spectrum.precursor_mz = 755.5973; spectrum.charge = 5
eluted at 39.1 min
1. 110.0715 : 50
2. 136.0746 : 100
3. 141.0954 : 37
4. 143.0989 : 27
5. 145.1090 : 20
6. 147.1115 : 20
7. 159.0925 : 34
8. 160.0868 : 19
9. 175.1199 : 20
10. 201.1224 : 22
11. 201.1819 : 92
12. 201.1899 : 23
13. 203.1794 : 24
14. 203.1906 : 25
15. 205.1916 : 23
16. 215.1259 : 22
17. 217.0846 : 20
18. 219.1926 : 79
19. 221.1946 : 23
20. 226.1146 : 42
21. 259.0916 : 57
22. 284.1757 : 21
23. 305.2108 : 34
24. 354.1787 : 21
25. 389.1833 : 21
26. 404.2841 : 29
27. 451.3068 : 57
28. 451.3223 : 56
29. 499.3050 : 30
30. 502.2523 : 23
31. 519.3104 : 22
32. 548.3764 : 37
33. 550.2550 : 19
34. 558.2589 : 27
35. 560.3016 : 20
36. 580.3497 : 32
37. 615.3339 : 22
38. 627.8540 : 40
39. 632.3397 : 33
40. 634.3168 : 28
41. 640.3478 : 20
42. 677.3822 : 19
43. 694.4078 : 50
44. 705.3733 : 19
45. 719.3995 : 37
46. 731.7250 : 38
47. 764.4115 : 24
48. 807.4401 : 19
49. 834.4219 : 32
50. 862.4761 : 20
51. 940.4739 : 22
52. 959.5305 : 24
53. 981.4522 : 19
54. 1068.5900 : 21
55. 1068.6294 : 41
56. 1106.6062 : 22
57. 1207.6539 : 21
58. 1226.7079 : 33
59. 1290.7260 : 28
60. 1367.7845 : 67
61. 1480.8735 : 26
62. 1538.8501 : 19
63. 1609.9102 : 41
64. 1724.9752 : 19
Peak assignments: y1 (451.3223), y2 (580.3497), y3 (694.4078), b3^2+ (499.3050), b4 (1068.6294), b5^2+ (627.8540), b6 (1367.7845), b7 (1480.8735), b8 (1609.9102), b9^2+ (862.4761), b11^2+ (959.5305), b13^3+ (731.7250), y3-NH3 (677.3822), imm H (110.0715), imm Y (136.0746), imm W (159.0925), intact tag (305.2108)
Possible identities:
1) (itraq8)-K(itraq8)MEAWLIENHGFQPQYAVSELNEK(itraq8): 99%
Molecular formula: C150[13C]21H265N42[15N]3O48S
Calculated monoisotopic mass: 3773.0015 Da
Explained intensity: 35%
Cleavages seen: 12 of 23
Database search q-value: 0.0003
Protein match: Delta(24)-sterol reductase (Ahy_B03g067855, A0A445A7Z2)
Precursor neutral mass: 3772.950 Da

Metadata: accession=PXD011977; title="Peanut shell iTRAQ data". Sample: Arachis hypogaea. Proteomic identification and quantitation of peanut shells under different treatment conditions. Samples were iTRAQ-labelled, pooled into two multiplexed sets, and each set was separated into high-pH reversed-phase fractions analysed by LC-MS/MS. The sample: run type: fraction series; material: shell; extract: high-pH reversed-phase peptide fraction; itraq channels: mixed treatment conditions. Protease used: trypsin. The peptides were measured on TripleTOF 5600.